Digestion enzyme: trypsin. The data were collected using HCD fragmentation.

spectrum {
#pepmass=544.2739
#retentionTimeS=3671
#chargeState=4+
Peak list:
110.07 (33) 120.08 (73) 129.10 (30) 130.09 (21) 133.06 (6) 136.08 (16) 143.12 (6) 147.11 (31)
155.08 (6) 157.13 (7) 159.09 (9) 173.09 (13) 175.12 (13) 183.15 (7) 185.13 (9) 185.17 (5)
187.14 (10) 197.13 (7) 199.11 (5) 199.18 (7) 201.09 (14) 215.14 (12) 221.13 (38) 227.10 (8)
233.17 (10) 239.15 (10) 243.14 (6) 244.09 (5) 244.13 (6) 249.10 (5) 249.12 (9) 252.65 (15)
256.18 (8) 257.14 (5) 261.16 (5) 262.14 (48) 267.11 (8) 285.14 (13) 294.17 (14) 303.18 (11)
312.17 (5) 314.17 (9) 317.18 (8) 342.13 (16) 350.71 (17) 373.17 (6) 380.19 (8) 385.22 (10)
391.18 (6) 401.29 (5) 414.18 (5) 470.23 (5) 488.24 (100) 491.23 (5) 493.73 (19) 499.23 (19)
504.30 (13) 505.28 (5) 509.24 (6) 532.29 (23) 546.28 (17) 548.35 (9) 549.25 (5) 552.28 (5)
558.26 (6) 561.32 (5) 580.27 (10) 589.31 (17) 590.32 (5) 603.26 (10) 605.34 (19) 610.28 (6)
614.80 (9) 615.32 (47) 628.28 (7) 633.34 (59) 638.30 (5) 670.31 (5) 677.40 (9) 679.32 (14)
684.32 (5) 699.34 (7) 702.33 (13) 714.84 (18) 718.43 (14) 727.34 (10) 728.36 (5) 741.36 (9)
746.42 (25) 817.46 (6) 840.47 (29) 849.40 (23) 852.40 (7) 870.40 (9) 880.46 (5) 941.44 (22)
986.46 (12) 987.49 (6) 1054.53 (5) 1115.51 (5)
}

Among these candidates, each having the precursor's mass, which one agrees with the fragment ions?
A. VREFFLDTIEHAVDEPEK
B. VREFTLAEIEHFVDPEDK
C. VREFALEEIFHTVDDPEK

B, i.e. VREFTLAEIEHFVDPEDK. Matches (b and y ions) = 4 for A, 21 for B and 7 for C.

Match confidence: 0.99
Peak assignments: 147.11 y1, 262.14 y2, 391.18 y3, 488.24 y4, 603.26 y5, 702.33 y6, 849.40 y7, 986.46 y8, 493.73 y8^2, 1115.51 y9, 558.26 y9^2, 614.80 y10^2, 679.32 y11^2, 714.84 y12^2, 256.18 b2, 385.22 b3, 532.29 b4, 633.34 b5, 317.18 b5^2, 746.42 b6, 817.46 b7, 129.10 y1-H2O, 130.09 y1-NH3, 244.13 y2-H2O, 373.17 y3-H2O, 470.23 y4-H2O, 684.32 y6-H2O, 549.25 y9-H2O^2, 670.31 y11-H2O^2, 239.15 b2-NH3, 615.32 b5-H2O, 605.34 a5, 718.43 a6, 157.13 LA-CO internal, 173.09 AE-CO internal, 185.13 LA internal, 187.14 TL-CO internal, 197.13 TL-H2O internal, 199.11 PE-CO internal, 201.09 AE internal, 215.14 TL internal, 221.13 FT-CO internal, 227.10 PE internal, 243.14 EI internal, 249.10 EH-H2O internal, 249.12 FT internal, 257.14 HF-CO internal, 267.11 EH internal, 285.14 HF internal, 314.17 LAE internal, 342.13 DPE internal, 380.19 IEH internal, 414.18 EHF internal, 499.23 HFVD internal, 509.24 EIEH internal, 110.07 immonium H, 120.08 immonium F